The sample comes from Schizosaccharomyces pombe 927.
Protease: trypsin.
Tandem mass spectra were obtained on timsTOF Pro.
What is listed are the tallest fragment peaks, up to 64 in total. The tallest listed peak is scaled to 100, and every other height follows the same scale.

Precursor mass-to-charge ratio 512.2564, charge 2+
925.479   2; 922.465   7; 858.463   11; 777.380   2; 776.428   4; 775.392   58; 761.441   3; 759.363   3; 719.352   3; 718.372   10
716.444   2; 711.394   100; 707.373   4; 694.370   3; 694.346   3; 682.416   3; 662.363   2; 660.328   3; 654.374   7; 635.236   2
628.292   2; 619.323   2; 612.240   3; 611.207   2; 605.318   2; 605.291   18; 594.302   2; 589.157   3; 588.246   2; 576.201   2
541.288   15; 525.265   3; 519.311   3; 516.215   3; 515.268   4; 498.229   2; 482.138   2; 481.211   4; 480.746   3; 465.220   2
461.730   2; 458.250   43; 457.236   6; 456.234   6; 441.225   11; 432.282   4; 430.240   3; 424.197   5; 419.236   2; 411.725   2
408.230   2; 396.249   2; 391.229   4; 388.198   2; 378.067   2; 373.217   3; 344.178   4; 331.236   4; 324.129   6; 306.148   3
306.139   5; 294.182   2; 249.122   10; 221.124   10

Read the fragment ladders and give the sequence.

The precursor, m/z 512.2564 with charge state 2+, has neutral mass 1022.498 Da.

y ladder as read from the C-terminus, with water plus a proton (19.018) as the base:
y(n) 458.250: +439.232 = an open gap
y(n) 605.291: +147.041 = M(+15.99)
y(n) 718.372: +113.081 = L/I
y(n) 775.392: +57.020 = G
y(n) 922.465: +147.073 = F
Final y -> MH+: 101.04 = T

b ions: N-terminus first, starting mass one proton (1.007):
b2 249.122: +248.115 = a gap that could be F + T
b3 306.148: +57.026 = G
b4 419.236: +113.088 = L/I

These singly charged ions give only part of the sequence: TFGLM(ox)(439.232 Da). Mass does not tell L from I, so L stands for either.

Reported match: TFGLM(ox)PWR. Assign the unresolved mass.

The gap of 439.232 is PWR, calculated 439.233.
Whole peptide: calculated 1022.501 Da, measured 1022.498.

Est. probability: 99%
Peaks accounted for: b2 at 249.122; b3 at 306.148; y2-NH3 at 344.178; y6++ at 388.198; b4 at 419.236; y3-NH3 at 441.225; y3 at 458.250; y7++ at 461.730; internal FGLM(ox) at 465.220; y4-CH4SO at 541.288; y4 at 605.291; y5-CH4SO at 654.374; y6-CH4SO at 711.394; y5 at 718.372; y6 at 775.392; y7-CH4SO at 858.463; y7 at 922.465